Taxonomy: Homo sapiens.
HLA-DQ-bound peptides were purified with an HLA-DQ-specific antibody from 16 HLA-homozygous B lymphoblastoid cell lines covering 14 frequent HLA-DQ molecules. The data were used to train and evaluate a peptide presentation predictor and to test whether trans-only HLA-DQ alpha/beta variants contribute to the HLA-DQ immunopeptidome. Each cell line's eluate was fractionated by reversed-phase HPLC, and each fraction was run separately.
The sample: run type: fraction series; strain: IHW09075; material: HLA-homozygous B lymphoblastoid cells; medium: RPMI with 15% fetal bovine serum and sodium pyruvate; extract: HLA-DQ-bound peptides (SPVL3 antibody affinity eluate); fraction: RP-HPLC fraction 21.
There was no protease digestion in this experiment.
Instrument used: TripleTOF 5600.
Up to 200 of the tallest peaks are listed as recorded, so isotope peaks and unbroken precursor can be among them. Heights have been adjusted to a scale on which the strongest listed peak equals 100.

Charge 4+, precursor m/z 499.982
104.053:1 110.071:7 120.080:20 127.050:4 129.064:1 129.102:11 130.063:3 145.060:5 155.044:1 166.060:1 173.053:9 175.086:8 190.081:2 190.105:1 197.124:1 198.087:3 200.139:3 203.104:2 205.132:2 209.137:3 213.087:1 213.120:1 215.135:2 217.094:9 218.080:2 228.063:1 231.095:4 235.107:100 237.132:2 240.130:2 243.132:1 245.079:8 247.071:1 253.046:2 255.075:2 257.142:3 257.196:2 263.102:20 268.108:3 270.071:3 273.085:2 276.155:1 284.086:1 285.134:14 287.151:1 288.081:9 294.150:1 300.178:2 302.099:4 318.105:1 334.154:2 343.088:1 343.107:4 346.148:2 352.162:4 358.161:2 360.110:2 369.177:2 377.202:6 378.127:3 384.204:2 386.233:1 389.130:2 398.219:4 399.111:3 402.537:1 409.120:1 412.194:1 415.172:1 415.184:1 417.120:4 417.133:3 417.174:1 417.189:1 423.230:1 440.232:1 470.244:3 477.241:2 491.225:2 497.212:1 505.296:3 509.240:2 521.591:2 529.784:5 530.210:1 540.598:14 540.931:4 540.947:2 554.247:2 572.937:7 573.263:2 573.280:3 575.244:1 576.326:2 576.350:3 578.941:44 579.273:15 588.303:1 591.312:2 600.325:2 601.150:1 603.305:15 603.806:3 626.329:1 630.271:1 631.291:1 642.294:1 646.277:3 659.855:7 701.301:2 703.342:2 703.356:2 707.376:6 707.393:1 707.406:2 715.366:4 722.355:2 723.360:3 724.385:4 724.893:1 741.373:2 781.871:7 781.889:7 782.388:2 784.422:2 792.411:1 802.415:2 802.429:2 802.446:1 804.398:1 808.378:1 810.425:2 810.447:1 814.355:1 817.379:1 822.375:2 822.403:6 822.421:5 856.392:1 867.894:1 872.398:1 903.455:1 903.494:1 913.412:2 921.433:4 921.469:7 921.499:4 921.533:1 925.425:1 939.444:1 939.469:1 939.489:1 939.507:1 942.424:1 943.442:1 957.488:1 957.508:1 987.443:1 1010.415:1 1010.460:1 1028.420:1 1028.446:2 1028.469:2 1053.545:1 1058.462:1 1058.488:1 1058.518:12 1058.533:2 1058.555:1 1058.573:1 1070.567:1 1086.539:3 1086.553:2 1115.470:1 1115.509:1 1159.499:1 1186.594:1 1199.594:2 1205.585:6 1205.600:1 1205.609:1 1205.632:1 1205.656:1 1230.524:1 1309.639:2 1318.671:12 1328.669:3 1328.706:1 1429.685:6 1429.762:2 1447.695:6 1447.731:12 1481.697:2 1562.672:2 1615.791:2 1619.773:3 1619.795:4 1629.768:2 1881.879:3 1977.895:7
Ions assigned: y3 +KET at 377.20; y4 +K at 505.30; y5 +A at 576.35; y6 +M at 707.38; y7 +D at 822.40; y8 +V at 921.47; y9 +H at 1058.53; y10 +F at 1205.59; y10^2 at 603.31; y10^3 at 402.54; y11 +I at 1318.67; y11^2 at 659.86; y11^3 at 440.23; y12 +E at 1447.73; y12^2 at 724.39; y13^2 +D at 781.87; y13^3 at 521.59; y14 +G at 1619.77; y14^3 at 540.60; y15^2 +D at 867.89; y15^3 at 578.94; y16 +F at 1881.88; b2 +DF at 263.10; b3 +D at 378.13; b16^2 at 939.44; y2-18 at 231.10; y7-18 at 804.40; y8-18 at 903.46; y12-18 at 1429.69; y12-18^2 at 715.37; b3-18 at 360.11; b4-18 at 417.13; a2 at 235.11; internal DG-28 at 145.06; internal DG at 173.05; internal AK at 200.14; internal HV-28 at 209.14; internal EI-28 at 215.14; internal HV at 237.13; internal EI at 243.13; internal DE at 245.08; internal DM at 247.07; internal FH-28 at 257.14; internal KK at 257.20; internal GDE-18 at 284.09; internal FH at 285.13; internal DGD at 288.08; internal GDE at 302.10; internal VDM at 346.15; internal HVD at 352.16; internal DEI at 358.16; internal FHV at 384.20; internal IFH at 398.22; internal GDEI at 415.18; internal DGDE at 417.12; internal VDMA at 417.17; immonium M at 104.05; immonium H at 110.07; immonium F at 120.08; y14^3+i at 540.93; y15^3+i at 579.27; y10^2+i at 603.81; y12^2+i at 724.89
Rank 1: DFDGDEIFHVDMAKKET - 99%
Elemental formula: C87H129N21O31S; Monoisotopic mass: 1995.8884 Da; Bond coverage: 15 of 16; Protein's organism: Homo sapiens; Observed mass: 1995.899 Da; Order not shown by the fragments: K15-E16